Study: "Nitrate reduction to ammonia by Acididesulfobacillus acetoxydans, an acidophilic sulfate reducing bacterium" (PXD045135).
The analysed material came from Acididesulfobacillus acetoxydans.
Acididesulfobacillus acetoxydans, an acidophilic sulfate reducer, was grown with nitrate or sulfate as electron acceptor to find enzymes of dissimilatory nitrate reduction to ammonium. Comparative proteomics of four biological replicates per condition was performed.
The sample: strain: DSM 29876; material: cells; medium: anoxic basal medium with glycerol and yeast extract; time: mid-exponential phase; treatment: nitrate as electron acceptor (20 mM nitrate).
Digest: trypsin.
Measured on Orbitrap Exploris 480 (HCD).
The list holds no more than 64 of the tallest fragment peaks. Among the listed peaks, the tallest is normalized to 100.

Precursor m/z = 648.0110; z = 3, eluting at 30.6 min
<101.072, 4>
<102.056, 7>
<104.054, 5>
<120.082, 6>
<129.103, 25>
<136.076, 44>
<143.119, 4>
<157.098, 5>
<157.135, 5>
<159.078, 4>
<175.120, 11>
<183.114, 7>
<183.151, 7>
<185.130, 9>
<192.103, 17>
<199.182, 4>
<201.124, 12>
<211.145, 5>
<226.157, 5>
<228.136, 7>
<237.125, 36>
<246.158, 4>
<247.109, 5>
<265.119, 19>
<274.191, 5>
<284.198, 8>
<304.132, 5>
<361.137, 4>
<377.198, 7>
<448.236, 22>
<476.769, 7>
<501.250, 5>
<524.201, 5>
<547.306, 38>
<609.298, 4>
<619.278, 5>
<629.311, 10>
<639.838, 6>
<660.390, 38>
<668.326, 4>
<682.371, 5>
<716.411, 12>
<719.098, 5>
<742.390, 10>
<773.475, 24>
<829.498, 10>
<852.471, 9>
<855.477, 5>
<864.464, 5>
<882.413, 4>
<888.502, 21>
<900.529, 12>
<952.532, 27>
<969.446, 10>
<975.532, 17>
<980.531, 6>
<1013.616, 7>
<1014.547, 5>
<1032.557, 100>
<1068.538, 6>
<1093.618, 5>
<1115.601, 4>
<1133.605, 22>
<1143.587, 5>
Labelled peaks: y_1 at 175.120, y_2 at 274.191, y_6 at 682.371, y_8 at 852.471, y_9 at 980.531, y_10 at 1093.618, y_10^2+ at 547.306, b_2 at 157.098, b_3 at 228.136, a_2 at 129.103, Imm-Q at 101.072, Imm-E at 102.056, Imm-Y at 136.076
Hits: {"VGAEYTEVLQGLGVHDVR": "probable, 90%", "LAVYNAQTEPLIQYYR": "outside chance, 5%"}
PTMs: none | Formula: C85H136N24O28 | Intensity explained: 23% | Organism: Acididesulfobacillus acetoxydans | Order not fixed by the main ion series: V1-G2, E4-V8, G11-L12, G13-D16
Looks chimeric with: YTGSDLLVAMAR, charge 2, m/z 648.84; its peaks: y_2 at 246.158, b_2 at 265.119, y_3 at 377.198, y_4 at 448.236, b_5 at 524.201, y_6 at 660.390, y_7 at 773.475, y_8 at 888.502, y_9 at 975.532, y_10 at 1032.557, y_11 at 1133.605